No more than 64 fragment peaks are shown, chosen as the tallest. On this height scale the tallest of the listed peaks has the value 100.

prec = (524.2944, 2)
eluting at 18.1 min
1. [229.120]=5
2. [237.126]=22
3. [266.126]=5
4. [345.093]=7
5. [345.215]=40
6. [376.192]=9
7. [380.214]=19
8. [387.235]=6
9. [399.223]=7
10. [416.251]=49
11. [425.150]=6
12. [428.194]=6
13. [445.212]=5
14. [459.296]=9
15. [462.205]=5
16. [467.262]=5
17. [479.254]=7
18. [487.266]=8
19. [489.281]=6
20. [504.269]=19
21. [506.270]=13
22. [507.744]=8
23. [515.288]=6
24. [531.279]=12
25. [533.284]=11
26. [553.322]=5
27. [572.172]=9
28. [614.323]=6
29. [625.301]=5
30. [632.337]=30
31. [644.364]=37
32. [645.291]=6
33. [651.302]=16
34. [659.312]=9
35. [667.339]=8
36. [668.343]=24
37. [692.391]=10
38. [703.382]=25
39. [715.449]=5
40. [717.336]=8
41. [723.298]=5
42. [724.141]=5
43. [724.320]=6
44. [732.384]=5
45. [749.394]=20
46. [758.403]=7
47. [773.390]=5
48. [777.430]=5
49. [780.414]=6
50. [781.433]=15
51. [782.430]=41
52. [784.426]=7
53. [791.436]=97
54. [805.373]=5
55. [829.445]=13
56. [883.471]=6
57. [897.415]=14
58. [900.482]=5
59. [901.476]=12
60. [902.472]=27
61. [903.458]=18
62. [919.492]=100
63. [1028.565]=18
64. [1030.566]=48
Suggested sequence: KQFLDAPTK
Probability correct: 0.99
Modified residues: none; Chemical formula: C48H78N12O14; Mass error: -1.7 ppm; Bond coverage: 7 of 8; Observed mass: 1046.574 Da; Residues whose order the peaks leave open: P7-T8
Interpreted peaks:
y3 345.215
y4 416.251
y5 531.279
y6 644.364
y7 791.436
y8 919.492
b5 632.337
b6 703.382
b8 901.476
y4-NH3 399.223
y8-NH3 902.472
b5-H2O 614.323
b7-H2O 782.430
b8-H2O 883.471
prec-H2O(2+) 515.288
internal LD 229.120

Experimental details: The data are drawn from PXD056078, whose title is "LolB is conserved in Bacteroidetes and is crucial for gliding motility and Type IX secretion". Sample from Flavobacterium johnsoniae. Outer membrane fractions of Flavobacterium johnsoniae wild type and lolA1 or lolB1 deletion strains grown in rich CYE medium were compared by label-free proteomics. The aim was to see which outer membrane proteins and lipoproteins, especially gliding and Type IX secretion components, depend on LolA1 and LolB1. Digestion protease: trypsin. The experiment used timsTOF Pro as its mass spectrometer.